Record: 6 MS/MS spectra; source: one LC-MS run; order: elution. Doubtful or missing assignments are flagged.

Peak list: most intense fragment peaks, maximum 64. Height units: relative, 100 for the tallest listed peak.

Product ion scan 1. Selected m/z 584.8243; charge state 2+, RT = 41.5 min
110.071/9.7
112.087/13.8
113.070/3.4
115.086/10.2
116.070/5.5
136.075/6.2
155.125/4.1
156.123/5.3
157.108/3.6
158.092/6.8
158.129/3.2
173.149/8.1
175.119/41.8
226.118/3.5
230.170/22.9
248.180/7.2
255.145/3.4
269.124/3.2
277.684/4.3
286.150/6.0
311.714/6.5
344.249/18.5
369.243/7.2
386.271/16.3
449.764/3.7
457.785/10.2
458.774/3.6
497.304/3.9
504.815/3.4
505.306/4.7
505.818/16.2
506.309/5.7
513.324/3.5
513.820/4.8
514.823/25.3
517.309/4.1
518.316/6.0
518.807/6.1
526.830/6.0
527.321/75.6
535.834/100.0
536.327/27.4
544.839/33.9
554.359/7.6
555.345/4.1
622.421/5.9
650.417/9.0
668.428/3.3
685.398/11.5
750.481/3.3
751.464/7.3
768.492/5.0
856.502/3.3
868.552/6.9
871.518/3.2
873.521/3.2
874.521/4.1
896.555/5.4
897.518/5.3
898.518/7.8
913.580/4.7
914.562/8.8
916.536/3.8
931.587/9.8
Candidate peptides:
1. (tmt)-RVS(ph)LTQR | probable
2. (tmt)-RVSLT(ph)QR | outside chance
Localization is not certain.
Modified residues: a TMT 6/10/11-plex tag on the N-terminus and phosphorylation on S3
Share of listed intensity explained: 36%
Explained peaks (top candidate):
112.087  immonium R-NH3
157.108  y1-H2O
158.092  y1-NH3
175.119  y1
230.170  whole tag
286.150  y2-NH3
386.271  b1
517.309  y4
535.834  precursor-H3PO4++
554.359  b3-H3PO4
685.398  y6-H3PO4
768.492  b5-H3PO4
896.555  b6-H3PO4

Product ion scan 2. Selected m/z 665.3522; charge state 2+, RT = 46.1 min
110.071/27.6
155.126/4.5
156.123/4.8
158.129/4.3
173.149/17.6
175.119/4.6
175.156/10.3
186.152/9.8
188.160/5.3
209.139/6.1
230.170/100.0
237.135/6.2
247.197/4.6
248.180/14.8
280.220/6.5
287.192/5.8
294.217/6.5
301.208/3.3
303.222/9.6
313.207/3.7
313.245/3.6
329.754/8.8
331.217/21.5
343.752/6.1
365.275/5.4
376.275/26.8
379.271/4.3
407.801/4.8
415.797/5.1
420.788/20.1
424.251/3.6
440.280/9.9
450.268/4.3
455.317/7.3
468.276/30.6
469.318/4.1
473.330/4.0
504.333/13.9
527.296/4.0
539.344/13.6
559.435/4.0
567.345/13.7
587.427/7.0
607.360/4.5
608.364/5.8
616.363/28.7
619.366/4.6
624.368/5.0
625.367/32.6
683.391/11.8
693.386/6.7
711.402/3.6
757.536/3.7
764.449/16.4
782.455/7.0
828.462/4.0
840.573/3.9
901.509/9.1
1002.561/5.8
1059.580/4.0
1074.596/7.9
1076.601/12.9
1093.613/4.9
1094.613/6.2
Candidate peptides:
1. (tmt)-THVGS(ph)YK(tmt) | secure
Modified residues: a TMT 6/10/11-plex tag on the N-terminus, phosphorylation on S5 and a TMT 6/10/11-plex tag on K7
Share of listed intensity explained: 49%
Explained peaks:
110.071  immonium H
230.170  whole tag
303.222  a1
331.217  b1
376.275  y1
440.280  a2
450.268  b2-H2O
468.276  b2
539.344  y2
567.345  b3
608.364  y3-H3PO4
616.363  precursor-H3PO4++
624.368  b4
693.386  b5-H3PO4
764.449  y5-H3PO4
901.509  y6-H3PO4

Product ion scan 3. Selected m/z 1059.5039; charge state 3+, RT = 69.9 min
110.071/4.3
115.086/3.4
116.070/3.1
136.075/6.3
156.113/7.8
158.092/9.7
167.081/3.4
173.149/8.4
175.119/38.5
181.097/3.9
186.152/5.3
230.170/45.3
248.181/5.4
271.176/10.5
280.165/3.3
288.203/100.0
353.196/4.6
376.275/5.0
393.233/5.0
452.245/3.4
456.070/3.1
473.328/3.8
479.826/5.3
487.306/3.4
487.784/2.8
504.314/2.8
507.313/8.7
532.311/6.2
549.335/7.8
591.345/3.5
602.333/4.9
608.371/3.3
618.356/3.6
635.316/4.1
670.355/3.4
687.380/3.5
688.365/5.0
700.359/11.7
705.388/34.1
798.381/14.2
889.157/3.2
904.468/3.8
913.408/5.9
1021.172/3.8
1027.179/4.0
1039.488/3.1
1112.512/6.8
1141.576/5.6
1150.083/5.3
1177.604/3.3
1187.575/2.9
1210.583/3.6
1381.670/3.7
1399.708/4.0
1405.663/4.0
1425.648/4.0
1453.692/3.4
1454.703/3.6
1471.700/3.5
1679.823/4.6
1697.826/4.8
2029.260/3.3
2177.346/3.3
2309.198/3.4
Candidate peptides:
1. (tmt)-YRSS(ph)PTVYNSPTDK(tmt)EDYMTDLR | favoured
2. (tmt)-YRS(ph)SPTVYNSPTDK(tmt)EDYMTDLR | outside chance
Localization is not certain.
Explained peaks (top candidate):
136.075  immonium Y
158.092  y1-NH3
175.119  y1
230.170  whole tag
271.176  y2-NH3
288.203  y2
353.196  b4-H3PO4++
393.233  b1
452.245  b6-H3PO4++
487.306  internal K(tmt)E
532.311  b2-NH3
549.335  b2
602.333  internal DK(tmt)E
608.371  a3
618.356  b3-H2O
635.316  y5
700.359  y9++
705.388  b4-H3PO4
798.381  y6
913.408  y7
1187.575  y18++
1399.708  y9
1679.823  b13-H3PO4

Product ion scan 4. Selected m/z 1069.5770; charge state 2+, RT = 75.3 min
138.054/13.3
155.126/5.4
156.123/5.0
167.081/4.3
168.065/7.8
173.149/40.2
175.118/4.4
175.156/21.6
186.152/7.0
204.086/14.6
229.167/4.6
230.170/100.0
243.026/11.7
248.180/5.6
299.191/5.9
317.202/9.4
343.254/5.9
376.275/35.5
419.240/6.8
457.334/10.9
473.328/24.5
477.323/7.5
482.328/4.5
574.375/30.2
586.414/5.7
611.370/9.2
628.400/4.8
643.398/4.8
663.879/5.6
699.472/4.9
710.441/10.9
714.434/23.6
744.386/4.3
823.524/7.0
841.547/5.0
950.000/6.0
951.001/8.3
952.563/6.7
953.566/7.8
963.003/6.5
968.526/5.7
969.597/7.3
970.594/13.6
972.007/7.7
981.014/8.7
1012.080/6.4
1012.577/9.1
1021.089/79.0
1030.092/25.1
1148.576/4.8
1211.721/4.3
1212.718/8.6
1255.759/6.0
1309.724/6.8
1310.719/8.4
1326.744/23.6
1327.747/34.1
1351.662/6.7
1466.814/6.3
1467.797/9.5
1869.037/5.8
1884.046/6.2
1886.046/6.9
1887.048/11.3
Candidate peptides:
1. (tmt)-LREVIEIEDAS(ph)PTK(tmt) | secure
Modified residues: a TMT 6/10/11-plex tag on the N-terminus, phosphorylation on S11 and a TMT 6/10/11-plex tag on K14
Share of listed intensity explained: 43%
Explained peaks:
230.170  whole tag
343.254  b1
376.275  y1
477.323  y2
482.328  b2-NH3
574.375  y3
611.370  b3-NH3
628.400  b3
643.398  y4-H3PO4
663.879  b9++
710.441  b4-NH3
714.434  y5-H3PO4
823.524  b5-NH3
952.563  b6-NH3
953.566  b6-NH3 13C
969.597  b6
1211.721  b8
1309.724  b9-NH3
1310.719  b9-NH3 13C
1326.744  b9
1327.747  b9 13C
1466.814  b11-H3PO4

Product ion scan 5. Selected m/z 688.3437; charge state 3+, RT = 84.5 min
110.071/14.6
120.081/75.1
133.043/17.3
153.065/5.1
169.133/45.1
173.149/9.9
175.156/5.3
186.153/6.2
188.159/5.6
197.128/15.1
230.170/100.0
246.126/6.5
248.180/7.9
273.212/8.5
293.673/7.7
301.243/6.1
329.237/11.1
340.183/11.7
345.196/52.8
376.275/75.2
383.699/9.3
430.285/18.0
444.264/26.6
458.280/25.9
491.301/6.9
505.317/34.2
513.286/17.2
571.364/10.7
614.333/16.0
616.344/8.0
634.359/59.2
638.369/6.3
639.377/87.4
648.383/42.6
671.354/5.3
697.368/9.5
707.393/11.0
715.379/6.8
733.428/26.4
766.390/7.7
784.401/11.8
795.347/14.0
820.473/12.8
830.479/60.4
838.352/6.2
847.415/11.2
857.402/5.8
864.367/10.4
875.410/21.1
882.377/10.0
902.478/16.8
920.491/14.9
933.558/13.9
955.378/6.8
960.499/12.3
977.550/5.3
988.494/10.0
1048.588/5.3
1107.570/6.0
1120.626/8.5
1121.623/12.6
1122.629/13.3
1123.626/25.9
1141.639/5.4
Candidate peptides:
1. (tmt)-VDS(ph)TTC(cam)LFPVEEK(tmt) | probable
2. (tmt)-VDST(ph)TC(cam)LFPVEEK(tmt) | outside chance
Localization is not certain.
Modified residues: a TMT 6/10/11-plex tag on the N-terminus, phosphorylation on S3, carbamidomethylation on C6 and a TMT 6/10/11-plex tag on K13
Share of listed intensity explained: 48%
Explained peaks (top candidate):
120.081  immonium F
133.043  immonium C(cam)
230.170  whole tag
301.243  a1
329.237  b1
376.275  y1
444.264  b2
505.317  y2
513.286  b3-H3PO4
614.333  b4-H3PO4
616.344  y3-H2O
634.359  y3
715.379  b5-H3PO4
733.428  y4
795.347  b5-H2O
830.479  y5
875.410  b6-H3PO4
955.378  b6-H2O
977.550  y6
988.494  b7-H3PO4

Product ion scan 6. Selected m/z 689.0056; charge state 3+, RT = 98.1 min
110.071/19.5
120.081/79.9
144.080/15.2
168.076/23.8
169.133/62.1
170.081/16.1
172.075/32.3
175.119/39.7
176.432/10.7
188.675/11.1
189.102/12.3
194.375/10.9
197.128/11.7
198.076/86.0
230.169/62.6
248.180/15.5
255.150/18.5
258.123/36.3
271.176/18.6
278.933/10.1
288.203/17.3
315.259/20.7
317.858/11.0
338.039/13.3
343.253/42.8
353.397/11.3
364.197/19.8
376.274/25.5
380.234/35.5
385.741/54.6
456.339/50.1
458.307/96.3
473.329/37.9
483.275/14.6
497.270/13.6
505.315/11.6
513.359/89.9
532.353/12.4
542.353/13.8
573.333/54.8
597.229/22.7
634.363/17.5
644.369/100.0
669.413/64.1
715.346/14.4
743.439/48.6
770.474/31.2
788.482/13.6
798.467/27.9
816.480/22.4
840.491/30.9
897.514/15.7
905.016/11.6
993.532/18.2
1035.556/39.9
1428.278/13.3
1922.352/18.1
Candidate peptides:
1. (tmt)-LLGSS(ph)FSS(ph)GPVADGIIR | outside chance
2. (tmt)-LLGS(ph)SFSS(ph)GPVADGIIR | outside chance
3. (tmt)-LLGS(ph)SFS(ph)SGPVADGIIR | outside chance
4. (tmt)-LLGSS(ph)FS(ph)SGPVADGIIR | outside chance
Localization is not certain.
Explained peaks (top candidate):
120.081  immonium F
169.133  internal PV-CO
175.119  y1
197.128  internal PV
230.169  whole tag
271.176  y2-NH3
288.203  y2
315.259  a1
343.253  b1
456.339  b2
458.307  y4
513.359  b3
573.333  y5
644.369  y6
669.413  b5-H3PO4
743.439  y7
816.480  b6-H3PO4
840.491  y8
897.514  y9

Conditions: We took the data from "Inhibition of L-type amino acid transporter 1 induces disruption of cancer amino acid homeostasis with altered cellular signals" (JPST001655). Derived from Homo sapiens. The sample: material: biliary tract cancer cells; strain: KKU-100; time: 15 min; extract: Fe(III)-IMAC phosphopeptide enrichment. Protein digestion was performed with trypsin. Which instrument? Q Exactive.